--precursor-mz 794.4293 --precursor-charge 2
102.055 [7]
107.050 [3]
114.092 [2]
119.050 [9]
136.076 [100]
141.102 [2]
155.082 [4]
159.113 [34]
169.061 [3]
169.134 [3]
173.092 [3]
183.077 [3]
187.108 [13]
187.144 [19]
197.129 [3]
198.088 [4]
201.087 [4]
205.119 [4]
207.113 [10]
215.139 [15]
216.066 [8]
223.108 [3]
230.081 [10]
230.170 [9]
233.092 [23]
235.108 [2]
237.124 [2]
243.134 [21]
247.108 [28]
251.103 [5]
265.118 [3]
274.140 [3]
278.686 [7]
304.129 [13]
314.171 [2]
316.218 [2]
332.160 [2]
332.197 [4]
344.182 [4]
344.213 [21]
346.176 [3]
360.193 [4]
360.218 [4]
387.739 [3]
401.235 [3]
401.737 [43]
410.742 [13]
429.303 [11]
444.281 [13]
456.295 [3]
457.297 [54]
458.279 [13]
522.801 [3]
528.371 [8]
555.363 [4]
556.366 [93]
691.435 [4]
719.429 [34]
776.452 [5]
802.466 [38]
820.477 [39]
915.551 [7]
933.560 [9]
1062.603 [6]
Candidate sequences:
1. (tmt)-NLVYTLEAYSVS 0.99
Calculated monoisotopic mass: 1586.8395 Da
Error: +2.9 ppm
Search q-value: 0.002
Source protein: Multifunctional fusion protein (rbcS, Q4G3F3)
Residues: 120-131
Organism: Emiliania huxleyi
Termini: one end was not made by the enzyme
Stretches of unproven order: A8-S10, V11-S12
Peak assignments: y2+ = 205.119 | b1+ = 344.213 | b2+ = 457.297 | b3+ = 556.366 | b4+ = 719.429 | b5+ = 820.477 | b6+ = 933.560 | b7+ = 1062.603 | y2-H2O+ = 187.108 | y3-H2O+ = 274.140 | b5-H2O+ = 802.466 | b6-H2O+ = 915.551 | a1+ = 316.218 | a2+ = 429.303 | a3+ = 528.371 | a4+ = 691.435 | internal-EA-CO = 173.092 | internal-EA-H2O = 183.077 | internal-TL-CO = 187.144 | internal-TL-H2O = 197.129 | internal-EA = 201.087 | internal-AY-CO = 207.113 | internal-TL = 215.139 | internal-YS-CO = 223.108 | internal-YS-H2O = 233.092 | internal-AY = 235.108 | internal-YT-CO = 237.124 | internal-LE = 243.134 | internal-YT-H2O = 247.108 | internal-YS = 251.103 | internal-YT = 265.118 | internal-LEA = 314.171 | internal-TLE = 344.182 | E immonium = 102.055 | Y immonium = 136.076 | cleaved tag = 230.170

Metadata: The sample was sourced from Emiliania huxleyi. Quantitative TMT proteomics of whole-cell Emiliania huxleyi proteome over a 24 hour light/dark cycle, and comparing calcifying C-cells with non-calcifying N-cells. The design samples time points across the diel cycle. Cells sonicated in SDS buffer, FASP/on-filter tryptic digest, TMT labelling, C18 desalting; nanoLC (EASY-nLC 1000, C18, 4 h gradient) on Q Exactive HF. The peptides come from proteins digested with trypsin. Run on Q Exactive HF, fragmented with HCD.